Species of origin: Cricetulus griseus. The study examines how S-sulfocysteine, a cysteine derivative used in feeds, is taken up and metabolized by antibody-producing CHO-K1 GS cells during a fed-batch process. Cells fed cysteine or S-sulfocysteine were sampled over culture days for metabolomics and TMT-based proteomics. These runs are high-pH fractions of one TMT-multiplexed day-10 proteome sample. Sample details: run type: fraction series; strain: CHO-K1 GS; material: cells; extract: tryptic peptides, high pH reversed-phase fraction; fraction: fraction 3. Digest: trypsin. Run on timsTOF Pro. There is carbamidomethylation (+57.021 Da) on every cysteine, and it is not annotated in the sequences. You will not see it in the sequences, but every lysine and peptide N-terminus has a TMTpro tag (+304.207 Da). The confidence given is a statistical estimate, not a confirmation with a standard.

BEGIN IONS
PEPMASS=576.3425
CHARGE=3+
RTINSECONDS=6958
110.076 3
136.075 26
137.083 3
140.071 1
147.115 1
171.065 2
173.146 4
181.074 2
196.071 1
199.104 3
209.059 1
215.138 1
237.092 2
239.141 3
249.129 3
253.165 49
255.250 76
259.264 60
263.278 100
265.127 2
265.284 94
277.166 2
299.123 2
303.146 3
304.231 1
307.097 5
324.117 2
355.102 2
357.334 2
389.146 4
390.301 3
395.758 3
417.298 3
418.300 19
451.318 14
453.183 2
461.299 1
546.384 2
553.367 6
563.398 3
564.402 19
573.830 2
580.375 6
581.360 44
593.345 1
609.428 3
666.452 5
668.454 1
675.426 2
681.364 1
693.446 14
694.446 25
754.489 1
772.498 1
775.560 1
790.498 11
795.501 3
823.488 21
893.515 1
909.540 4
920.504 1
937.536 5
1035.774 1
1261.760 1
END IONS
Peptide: LYLENPEIK
Posterior probability: 99%
Elemental formula: C68[13C]14H133N13[15N]4O22
Calculated monoisotopic mass: 1726.0162 Da
Mass error: -6.1 ppm
Observed mass: 1726.006 Da
Cleavage: one end was not made by the enzyme
Order taken from the database: none
Ion assignments: {"136.075": "imm. Y", "390.301": "a1", "395.758": "y4++", "418.300": "b1", "451.318": "y1", "553.367": "a2", "564.402": "y2", "573.830": "y7++", "581.360": "b2", "666.452": "a3", "675.426": "y3-H2O", "693.446": "y3", "694.446": "b3", "772.498": "y4-H2O", "790.498": "y4", "823.488": "b4", "909.540": "a5", "920.504": "b5-NH3", "937.536": "b5"}